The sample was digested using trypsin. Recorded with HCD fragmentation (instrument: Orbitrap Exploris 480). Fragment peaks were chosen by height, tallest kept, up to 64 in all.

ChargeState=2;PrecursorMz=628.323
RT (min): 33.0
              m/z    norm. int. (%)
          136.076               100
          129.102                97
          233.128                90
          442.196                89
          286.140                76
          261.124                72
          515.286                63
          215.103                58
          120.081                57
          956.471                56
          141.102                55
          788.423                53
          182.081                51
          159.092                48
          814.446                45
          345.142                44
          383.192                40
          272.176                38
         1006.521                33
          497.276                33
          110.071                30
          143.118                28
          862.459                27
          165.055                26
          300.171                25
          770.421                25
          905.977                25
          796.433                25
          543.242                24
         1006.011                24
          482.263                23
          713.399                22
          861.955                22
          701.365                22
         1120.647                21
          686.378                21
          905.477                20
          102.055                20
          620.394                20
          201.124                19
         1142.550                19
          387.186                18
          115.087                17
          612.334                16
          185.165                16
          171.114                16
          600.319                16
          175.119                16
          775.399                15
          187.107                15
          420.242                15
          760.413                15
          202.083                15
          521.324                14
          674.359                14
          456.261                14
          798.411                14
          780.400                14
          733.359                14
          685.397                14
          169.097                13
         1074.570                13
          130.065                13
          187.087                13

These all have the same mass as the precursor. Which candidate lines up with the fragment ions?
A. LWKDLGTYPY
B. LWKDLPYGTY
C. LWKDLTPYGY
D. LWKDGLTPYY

D - LWKDGLTPYY. Tally of matched b and y ions: 9 for A, 5 for B, 5 for C and 12 for D.

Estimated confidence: secure
Identified fragments: 182.081 is y1, 345.142 is y2, 442.196 is y3, 543.242 is y4, 956.471 is y8, 1142.550 is y9, 300.171 is b2, 600.319 is b5, 713.399 is b6, 814.446 is b7, 456.261 is b8++, 1074.570 is b9, 796.433 is b7-H2O, 272.176 is a2, 286.140 is internal-DGL, 387.186 is internal-DGLT, 136.076 is imm. Y, 159.092 is imm. W